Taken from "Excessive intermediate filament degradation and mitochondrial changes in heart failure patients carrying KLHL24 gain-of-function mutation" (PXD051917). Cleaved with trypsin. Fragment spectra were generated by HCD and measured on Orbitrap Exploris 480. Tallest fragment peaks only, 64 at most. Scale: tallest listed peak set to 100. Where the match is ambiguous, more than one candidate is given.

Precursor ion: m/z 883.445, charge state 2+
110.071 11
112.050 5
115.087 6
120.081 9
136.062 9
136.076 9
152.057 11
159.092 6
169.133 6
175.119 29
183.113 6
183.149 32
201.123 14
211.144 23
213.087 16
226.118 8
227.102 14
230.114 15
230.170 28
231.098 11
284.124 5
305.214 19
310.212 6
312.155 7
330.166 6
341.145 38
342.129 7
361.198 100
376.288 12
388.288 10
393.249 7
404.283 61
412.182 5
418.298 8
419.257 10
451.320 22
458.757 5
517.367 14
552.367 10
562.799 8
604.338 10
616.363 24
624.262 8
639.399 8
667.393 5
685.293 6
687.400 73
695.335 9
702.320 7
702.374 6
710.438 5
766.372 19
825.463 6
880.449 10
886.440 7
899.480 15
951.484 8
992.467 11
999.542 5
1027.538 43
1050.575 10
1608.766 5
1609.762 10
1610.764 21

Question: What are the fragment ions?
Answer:
175.119 → y_1
361.198 → y_2
702.320 → y_5
886.440 → y_7
419.257 → b_1
604.338 → b_3
880.449 → b_5
951.484 → b_6
685.293 → y_5-17
342.129 → internal PED
120.081 → F immonium
159.092 → W immonium
305.214 → cleaved tag

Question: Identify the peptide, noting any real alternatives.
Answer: {"[TMTpro]-NANFEALPEDWR": 0.99}

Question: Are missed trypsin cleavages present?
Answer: No missed cleavages.

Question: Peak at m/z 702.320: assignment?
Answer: You are looking at y_5 at m/z 702.320, which corresponds to the last 5 residues (PEDWR), charge 1+.

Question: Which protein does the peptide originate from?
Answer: Formin-binding protein 4 (FNBP4, Q8N3X1), residues 994 to 1005.

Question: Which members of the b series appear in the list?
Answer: b1, b3, b5 and b6.